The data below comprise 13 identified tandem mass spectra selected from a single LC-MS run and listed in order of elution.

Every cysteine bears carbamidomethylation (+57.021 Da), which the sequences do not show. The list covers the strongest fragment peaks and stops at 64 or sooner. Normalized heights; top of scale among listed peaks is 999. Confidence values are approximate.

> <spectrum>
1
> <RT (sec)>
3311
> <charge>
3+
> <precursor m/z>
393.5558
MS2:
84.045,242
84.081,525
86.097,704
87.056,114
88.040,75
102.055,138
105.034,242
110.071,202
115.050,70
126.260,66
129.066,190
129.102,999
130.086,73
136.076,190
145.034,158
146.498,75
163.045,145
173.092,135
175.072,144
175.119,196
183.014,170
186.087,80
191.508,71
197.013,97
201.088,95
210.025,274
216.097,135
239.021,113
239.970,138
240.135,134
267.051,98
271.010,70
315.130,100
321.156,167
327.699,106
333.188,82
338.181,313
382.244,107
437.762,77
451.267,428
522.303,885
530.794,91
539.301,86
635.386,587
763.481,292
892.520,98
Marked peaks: 175.119 -> y1; 338.181 -> y2; 451.267 -> y3; 522.303 -> y4; 635.386 -> y5; 763.481 -> y6; 382.244 -> y6²⁺; 892.520 -> y7; 539.301 -> y9²⁺; 216.097 -> b2; 321.156 -> y2-NH3; 437.762 -> y7-H2O²⁺; 530.794 -> y9-NH3²⁺; 173.092 -> int. AE-CO; 186.087 -> int. NA; 201.088 -> int. AE; 315.130 -> int. NAE; 84.045 -> immonium E-H2O; 84.081 -> immonium K-NH3; 86.097 -> immonium L/I; 87.056 -> immonium N; 102.055 -> immonium E; 136.076 -> immonium Y
Sequence: TNAEKIAIYR
Confidence: near certain
Mods: none
Precursor mass error: +0.0 ppm
Order taken from the database: none

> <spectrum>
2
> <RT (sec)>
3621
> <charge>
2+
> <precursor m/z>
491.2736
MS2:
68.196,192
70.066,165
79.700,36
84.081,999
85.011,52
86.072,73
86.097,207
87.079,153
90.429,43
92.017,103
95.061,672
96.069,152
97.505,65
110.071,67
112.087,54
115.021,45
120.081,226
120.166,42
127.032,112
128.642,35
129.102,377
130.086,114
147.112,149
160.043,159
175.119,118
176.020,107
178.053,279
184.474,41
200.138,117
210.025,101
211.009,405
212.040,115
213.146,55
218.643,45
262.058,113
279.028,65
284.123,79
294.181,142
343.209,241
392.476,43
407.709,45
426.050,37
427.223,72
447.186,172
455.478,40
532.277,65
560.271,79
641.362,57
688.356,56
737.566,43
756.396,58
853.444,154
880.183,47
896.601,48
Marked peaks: 147.112 -> y1; 294.181 -> y2; 641.362 -> y5; 756.396 -> y6; 853.444 -> y7; 427.223 -> y7²⁺; 688.356 -> b6; 129.102 -> y1-H2O; 130.086 -> y1-NH3; 70.066 -> immonium P; 84.081 -> immonium K-NH3; 86.097 -> immonium L/I; 120.081 -> immonium F
Sequence: KPDAYIFK
Confidence: near certain
Mods: none
Precursor mass error: -0.5 ppm
Order taken from the database: A4-I6

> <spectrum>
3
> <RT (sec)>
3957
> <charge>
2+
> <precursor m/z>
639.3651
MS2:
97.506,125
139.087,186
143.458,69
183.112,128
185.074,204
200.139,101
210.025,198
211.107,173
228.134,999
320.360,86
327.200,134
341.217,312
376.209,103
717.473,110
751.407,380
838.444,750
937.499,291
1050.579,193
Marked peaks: 751.407 -> y7; 376.209 -> y7²⁺; 838.444 -> y8; 937.499 -> y9; 1050.579 -> y10; 228.134 -> b2; 341.217 -> b3; 211.107 -> b2-NH3; 200.139 -> a2; 327.200 -> int. NLV
Sequence: LNLVSPHVAAEK
Confidence: very likely
Mods: none
Precursor mass error: +1.3 ppm
Order taken from the database: L1-N2, P6-K12

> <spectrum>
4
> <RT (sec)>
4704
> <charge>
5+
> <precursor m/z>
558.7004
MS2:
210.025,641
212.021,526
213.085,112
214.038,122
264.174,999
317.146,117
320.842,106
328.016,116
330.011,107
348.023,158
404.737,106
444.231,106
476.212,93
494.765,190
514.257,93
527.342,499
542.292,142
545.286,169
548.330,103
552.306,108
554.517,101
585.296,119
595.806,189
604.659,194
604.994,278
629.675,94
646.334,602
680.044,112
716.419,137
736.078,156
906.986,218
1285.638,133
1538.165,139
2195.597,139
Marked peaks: 527.342 -> y4; 264.174 -> y4²⁺; 444.231 -> y8²⁺; 494.765 -> y9²⁺; 545.286 -> y10²⁺; 595.806 -> y11²⁺; 646.334 -> y12²⁺; 604.659 -> y17³⁺; 514.257 -> b5; 585.296 -> b6; 604.994 -> y17³⁺ 13C
Sequence: SVETPAPAPKPPQVVTTTTTGSDPRVR
Confidence: very likely
Mods: none
Precursor mass error: -2.3 ppm
Order taken from the database: S1-P5, P7-K10, P11-V15, T20-D23, P24-R27

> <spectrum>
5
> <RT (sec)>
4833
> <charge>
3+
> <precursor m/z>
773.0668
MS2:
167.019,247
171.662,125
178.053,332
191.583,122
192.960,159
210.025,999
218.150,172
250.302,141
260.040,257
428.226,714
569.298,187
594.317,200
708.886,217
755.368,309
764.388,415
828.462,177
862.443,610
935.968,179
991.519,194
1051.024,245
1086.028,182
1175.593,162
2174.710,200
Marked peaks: 218.150 -> y2; 594.317 -> y5; 991.519 -> y10; 428.226 -> b8²⁺; 764.388 -> b16²⁺; 862.443 -> b18²⁺; 935.968 -> b19²⁺; 1086.028 -> b22²⁺; 755.368 -> b16-H2O²⁺
Sequence: RAGRGEIDSSPSLGGSPVFTQAK
Confidence: very likely
Mods: none
Precursor mass error: -1.6 ppm
Order taken from the database: R1-D8, S9-L13, G14-S16, P17-V18, T20-Q21

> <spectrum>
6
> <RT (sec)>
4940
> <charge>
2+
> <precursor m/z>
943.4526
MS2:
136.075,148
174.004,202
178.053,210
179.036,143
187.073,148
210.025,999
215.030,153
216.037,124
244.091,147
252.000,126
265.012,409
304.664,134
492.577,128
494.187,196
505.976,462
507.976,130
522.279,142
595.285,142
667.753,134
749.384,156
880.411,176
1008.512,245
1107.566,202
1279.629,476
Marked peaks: 749.384 -> y7; 880.411 -> y8; 1008.512 -> y9; 1107.566 -> y10; 1279.629 -> y12; 494.187 -> b4; 136.075 -> immonium Y
Sequence: YSDQLGDVKMESTAVSR
Confidence: very likely
Mods: none
Precursor mass error: +1.0 ppm
Order taken from the database: Y1-Q4, G6-D7, E11-R17

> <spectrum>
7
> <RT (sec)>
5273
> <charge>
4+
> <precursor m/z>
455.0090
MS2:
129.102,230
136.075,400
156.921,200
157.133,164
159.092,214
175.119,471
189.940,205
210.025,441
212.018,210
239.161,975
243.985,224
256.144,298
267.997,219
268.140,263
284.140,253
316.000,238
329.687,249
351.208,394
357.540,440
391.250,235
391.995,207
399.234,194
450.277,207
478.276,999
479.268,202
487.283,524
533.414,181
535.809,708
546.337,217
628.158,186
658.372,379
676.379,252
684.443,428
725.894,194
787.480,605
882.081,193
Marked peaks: 175.119 -> y1; 546.337 -> y4; 787.480 -> y6; 487.283 -> y7²⁺; 535.809 -> y8²⁺; 357.540 -> y8³⁺; 268.140 -> b2; 478.276 -> b4; 676.379 -> b6; 658.372 -> b6-H2O; 329.687 -> b6-H2O²⁺; 256.144 -> int. PW-CO; 284.140 -> int. PW; 159.092 -> immonium W
Sequence: [-17.0265]-QRPLPTAPWLQDKKR
Confidence: near certain
Mods: cyclisation to pyroglutamate on the N-terminus
Precursor mass error: -2.1 ppm
Order taken from the database: Q1-R2, P3-L4, P5-T6, L10-Q11, D12-K14

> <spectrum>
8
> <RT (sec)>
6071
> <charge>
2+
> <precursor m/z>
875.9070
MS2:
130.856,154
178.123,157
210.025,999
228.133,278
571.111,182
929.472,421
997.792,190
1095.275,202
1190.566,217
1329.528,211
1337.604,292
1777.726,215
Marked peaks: 929.472 -> y9; 1190.566 -> y11; 1337.604 -> y12; 228.133 -> b2
Sequence: VQADFCTPDGDLVTGR
Confidence: very likely
Mods: only the fixed ones
Precursor mass error: +0.1 ppm
Order taken from the database: V1-Q2, A3-D4, C6-T7, P8-R16

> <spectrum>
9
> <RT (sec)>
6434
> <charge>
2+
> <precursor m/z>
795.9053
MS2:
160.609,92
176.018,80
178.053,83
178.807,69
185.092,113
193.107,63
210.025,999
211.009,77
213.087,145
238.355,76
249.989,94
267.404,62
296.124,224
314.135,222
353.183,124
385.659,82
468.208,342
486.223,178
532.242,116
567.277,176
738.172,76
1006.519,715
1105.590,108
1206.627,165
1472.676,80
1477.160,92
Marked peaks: 1006.519 -> y9; 1105.590 -> y10; 1206.627 -> y11; 213.087 -> b2; 314.135 -> b3; 486.223 -> b5; 296.124 -> b3-H2O; 468.208 -> b5-H2O; 567.277 -> b6-H2O; 185.092 -> a2; 532.242 -> int. PSFEA
Sequence: DPTATVPSFEAISQK
Confidence: very likely
Mods: none
Precursor mass error: +1.5 ppm
Order taken from the database: D1-P2, P7-K15

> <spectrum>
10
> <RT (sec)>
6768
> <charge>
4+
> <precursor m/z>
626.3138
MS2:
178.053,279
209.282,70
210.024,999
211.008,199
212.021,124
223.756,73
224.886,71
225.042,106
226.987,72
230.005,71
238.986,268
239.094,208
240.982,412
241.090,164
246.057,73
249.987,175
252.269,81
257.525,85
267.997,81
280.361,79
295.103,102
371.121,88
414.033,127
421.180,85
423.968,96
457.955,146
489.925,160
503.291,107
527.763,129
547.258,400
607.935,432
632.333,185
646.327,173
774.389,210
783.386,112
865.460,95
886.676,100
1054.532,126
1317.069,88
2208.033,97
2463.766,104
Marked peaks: 503.291 -> y4; 632.333 -> y5; 1054.532 -> y9; 527.763 -> y9²⁺; 783.386 -> y13²⁺; 547.258 -> b4; 646.327 -> b5; 774.389 -> b6
Sequence: RQFDVQYNIFHHDAVETLNR
Confidence: very likely
Mods: none
Precursor mass error: +2.4 ppm
Order taken from the database: R1-D4, N8-H11, H12-V15, T17-R20

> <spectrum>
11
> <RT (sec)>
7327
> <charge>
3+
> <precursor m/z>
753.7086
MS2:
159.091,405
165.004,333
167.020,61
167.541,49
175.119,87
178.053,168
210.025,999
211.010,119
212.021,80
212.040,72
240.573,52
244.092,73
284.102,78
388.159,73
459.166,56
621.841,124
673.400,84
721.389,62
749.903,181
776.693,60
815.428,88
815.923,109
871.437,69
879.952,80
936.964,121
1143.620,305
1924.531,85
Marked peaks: 175.119 -> y1; 673.400 -> y5; 1143.620 -> y10; 621.841 -> y11²⁺; 721.389 -> y13²⁺; 749.903 -> y14²⁺; 815.428 -> y15²⁺; 879.952 -> y16²⁺; 936.964 -> y17²⁺; 871.437 -> y16-NH3²⁺; 388.159 -> int. SWN; 159.091 -> immonium W; 815.923 -> y15²⁺ 13C
Sequence: LSWNEMGAQVGGQLDKEQLR
Confidence: very likely
Mods: none
Precursor mass error: -3.3 ppm
Order taken from the database: L1-W3, A8-Q9, G11-D15, K16-L19

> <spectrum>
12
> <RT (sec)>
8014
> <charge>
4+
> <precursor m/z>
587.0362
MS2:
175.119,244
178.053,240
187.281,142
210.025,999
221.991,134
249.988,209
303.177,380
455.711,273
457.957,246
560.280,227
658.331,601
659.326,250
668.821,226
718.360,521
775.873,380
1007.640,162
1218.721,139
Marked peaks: 175.119 -> y1; 303.177 -> y2; 560.280 -> y4; 668.821 -> y11²⁺; 718.360 -> y12²⁺; 775.873 -> y13²⁺; 658.331 -> b5; 455.711 -> b7²⁺
Sequence: RSWLDHDVARMEAAFQEQR
Confidence: very likely
Mods: none
Precursor mass error: +1.1 ppm
Order taken from the database: R1-D5, A9-F15, Q16-E17

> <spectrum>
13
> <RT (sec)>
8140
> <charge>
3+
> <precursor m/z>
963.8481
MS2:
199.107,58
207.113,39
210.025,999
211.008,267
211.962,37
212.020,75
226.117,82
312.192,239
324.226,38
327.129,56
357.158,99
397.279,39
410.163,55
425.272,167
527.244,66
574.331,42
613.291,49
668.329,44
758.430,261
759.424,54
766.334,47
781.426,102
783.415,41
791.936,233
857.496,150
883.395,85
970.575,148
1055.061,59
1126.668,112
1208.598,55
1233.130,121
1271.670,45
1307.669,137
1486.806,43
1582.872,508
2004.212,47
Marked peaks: 758.430 -> y6; 857.496 -> y7; 970.575 -> y8; 1126.668 -> y10; 1582.872 -> y15; 791.936 -> y15²⁺; 1055.061 -> y21²⁺; 1233.130 -> y24²⁺; 199.107 -> b2; 312.192 -> b3; 425.272 -> b4; 781.426 -> b7; 1208.598 -> b12; 1307.669 -> b13; 783.415 -> y15-NH3²⁺; 397.279 -> a4; 226.117 -> int. PQ; 324.226 -> int. PII; 327.129 -> int. PGGD; 357.158 -> int. PQM; 527.244 -> int. PGGDTV
Sequence: TPIIPQMPGGDTVPGSNTGVLVGYLLHR
Confidence: very likely
Mods: none
Precursor mass error: +0.2 ppm
Order taken from the database: T1-P2, P5-M7, P8-T12, P14-T18, G19-V20, G23-R28

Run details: Species in the dataset: Leishmania tarentolae and Trypanosoma cruzi cruzi. Cryo-EM study of mitoribosomes purified from the kinetoplastid parasites Leishmania tarentolae and Trypanosoma cruzi. Proteomics of the purified mitoribosome samples identifies their protein composition. The two species are analysed separately, without a treatment comparison. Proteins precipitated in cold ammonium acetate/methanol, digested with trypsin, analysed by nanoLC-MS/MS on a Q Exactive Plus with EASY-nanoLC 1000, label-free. Proteins were digested with trypsin.